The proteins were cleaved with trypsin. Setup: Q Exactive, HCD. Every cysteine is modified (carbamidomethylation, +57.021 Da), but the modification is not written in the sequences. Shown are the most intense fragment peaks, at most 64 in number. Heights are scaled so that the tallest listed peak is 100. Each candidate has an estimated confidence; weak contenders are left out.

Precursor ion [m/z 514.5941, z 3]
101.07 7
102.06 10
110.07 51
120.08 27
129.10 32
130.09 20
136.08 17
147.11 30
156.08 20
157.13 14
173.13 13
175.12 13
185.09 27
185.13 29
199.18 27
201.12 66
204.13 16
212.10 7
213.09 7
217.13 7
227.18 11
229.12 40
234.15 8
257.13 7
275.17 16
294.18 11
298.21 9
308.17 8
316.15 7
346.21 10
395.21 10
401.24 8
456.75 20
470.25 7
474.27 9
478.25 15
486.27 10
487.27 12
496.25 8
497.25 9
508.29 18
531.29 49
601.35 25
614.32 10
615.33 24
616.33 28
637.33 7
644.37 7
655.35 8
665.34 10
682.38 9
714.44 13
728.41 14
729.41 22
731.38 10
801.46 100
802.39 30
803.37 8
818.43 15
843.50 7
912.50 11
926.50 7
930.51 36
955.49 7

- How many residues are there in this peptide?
  Length: 16 residues.

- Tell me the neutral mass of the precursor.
  1540.760 Da, obtained as 3 × (m/z − 1.00728).

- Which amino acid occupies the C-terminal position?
  Lysine (K)

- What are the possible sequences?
  DPNFIHSSIGGAAAGK
Estimated confidence: very high

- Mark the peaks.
  H immonium = 110.07, y7 = 531.29, y1-H2O = 129.10, y1 = 147.11, F immonium = 120.08, a2 = 185.09, y1-NH3 = 130.09, y2 = 204.13, y3 = 275.17, y11++ = 478.25, y10 = 818.43, y14++ = 665.34, y4 = 346.21, y6 = 474.27, b9-H2O++ = 497.25, int GGAA = 257.13, y8 = 644.37, y11 = 955.49, b2 = 213.09
Probably co-isolated: VESLGHIFK (2+), giving b2 = 229.12, y2 = 294.18, b3 = 316.15, y5 = 601.35, y7 = 801.46, y8 = 930.51